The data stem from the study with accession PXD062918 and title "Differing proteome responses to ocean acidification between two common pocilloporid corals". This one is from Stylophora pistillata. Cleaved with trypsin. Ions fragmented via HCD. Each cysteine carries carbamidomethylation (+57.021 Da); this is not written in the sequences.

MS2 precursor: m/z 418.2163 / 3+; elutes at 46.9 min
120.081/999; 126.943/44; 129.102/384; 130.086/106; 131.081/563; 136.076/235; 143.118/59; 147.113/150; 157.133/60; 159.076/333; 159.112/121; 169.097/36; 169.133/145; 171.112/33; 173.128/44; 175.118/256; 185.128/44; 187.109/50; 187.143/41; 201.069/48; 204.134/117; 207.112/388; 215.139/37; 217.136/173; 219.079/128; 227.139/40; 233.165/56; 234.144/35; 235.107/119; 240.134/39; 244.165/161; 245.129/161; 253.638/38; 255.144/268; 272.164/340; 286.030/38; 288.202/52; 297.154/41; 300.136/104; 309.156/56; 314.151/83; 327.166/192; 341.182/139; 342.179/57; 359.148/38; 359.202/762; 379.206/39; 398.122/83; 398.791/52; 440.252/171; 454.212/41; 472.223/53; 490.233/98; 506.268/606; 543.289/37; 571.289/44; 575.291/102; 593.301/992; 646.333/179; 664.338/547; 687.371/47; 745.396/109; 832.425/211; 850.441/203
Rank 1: SAIMSVASFSPR
Match confidence: fair, 70%
Runners-up: SALMSVASFSPR (speculative, 30%)
Precursor neutral mass: 1251.627 Da
Fragment ions under the best match:
120.081/999 <imm. F>; 126.943/44 <?>; 129.102/384 <?>; 130.086/106 <?>; 131.081/563 <a2>; 136.076/235 <?>; 143.118/59 <internal-VA-CO>; 147.113/150 <?>; 157.133/60 <internal-AI-CO>; 159.076/333 <b2>; 159.112/121 <internal-SV-CO>; 169.097/36 <internal-SV-H2O>; 169.133/145 <?>; 171.112/33 <internal-VA>; 173.128/44 <?>; 175.118/256 <y1>; 185.128/44 <internal-AI>; 187.109/50 <internal-SV>; 187.143/41 <?>; 201.069/48 <internal-MS-H2O>; 204.134/117 <?>; 207.112/388 <internal-SF-CO>; 215.139/37 <?>; 217.136/173 <?>; 219.079/128 <internal-MS>; 227.139/40 <?>; 233.165/56 <?>; 234.144/35 <?>; 235.107/119 <internal-SF>; 240.134/39 <?>; 244.165/161 <a3>; 245.129/161 <y4-NH3(2+)>; 253.638/38 <y4(2+)>; 255.144/268 <y2-NH3>; 272.164/340 <b3>; 286.030/38 <?>; 288.202/52 <?>; 297.154/41 <y5(2+)>; 300.136/104 <?>; 309.156/56 <?>; 314.151/83 <?>; 327.166/192 <?>; 341.182/139 <?>; 342.179/57 <y3-NH3>; 359.148/38 <?>; 359.202/762 <y3>; 379.206/39 <?>; 398.122/83 <?>; 398.791/52 <?>; 440.252/171 <?>; 454.212/41 <?>; 472.223/53 <b5-H2O>; 490.233/98 <b5>; 506.268/606 <y4>; 543.289/37 <?>; 571.289/44 <b6-H2O>; 575.291/102 <y5-H2O>; 593.301/992 <y5>; 646.333/179 <y6-H2O>; 664.338/547 <y6>; 687.371/47 <?>; 745.396/109 <y7-H2O>; 832.425/211 <y8-H2O>; 850.441/203 <y8>